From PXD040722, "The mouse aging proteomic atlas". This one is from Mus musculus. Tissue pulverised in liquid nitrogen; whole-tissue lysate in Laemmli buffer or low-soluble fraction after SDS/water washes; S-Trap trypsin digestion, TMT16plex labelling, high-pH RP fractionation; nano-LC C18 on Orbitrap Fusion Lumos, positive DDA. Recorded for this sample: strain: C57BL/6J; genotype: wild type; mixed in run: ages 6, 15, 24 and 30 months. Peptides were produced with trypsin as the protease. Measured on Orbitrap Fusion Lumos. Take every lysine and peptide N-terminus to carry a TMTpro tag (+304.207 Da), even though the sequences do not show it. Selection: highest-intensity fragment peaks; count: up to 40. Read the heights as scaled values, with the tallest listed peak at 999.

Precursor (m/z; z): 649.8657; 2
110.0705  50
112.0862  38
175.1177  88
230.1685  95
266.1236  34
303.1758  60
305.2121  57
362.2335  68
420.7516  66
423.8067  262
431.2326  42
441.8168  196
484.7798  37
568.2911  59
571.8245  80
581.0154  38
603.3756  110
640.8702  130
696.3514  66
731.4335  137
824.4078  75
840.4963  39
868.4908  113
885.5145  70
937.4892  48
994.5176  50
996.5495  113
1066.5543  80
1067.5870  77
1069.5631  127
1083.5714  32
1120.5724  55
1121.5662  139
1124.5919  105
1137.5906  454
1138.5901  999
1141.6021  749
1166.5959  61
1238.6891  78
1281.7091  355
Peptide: GLQQHQAGR (firm, 99%)
Calculated mass: 1297.7176 Da; Precursor error: -0.6 ppm; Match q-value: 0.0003; Source protein: Mitochondrial inner membrane protein Mpv17 (Mpv17, P19258); Protein positions: 42-50; Taxon: Mus musculus; Observed mass: 1297.717 Da; Order not shown by the fragments: none
Fragment annotation: 110.0705 -> Imm-H, 112.0862 -> Imm-R-NH3, 175.1177 -> y1+, 303.1758 -> y3+, 305.2121 -> intact tag, 362.2335 -> b1+, 431.2326 -> y4+, 568.2911 -> y5+, 603.3756 -> b3+, 696.3514 -> y6+, 731.4335 -> b4+, 824.4078 -> y7+, 840.4963 -> a5+, 868.4908 -> b5+, 937.4892 -> y8+, 996.5495 -> b6+, 1067.5870 -> b7+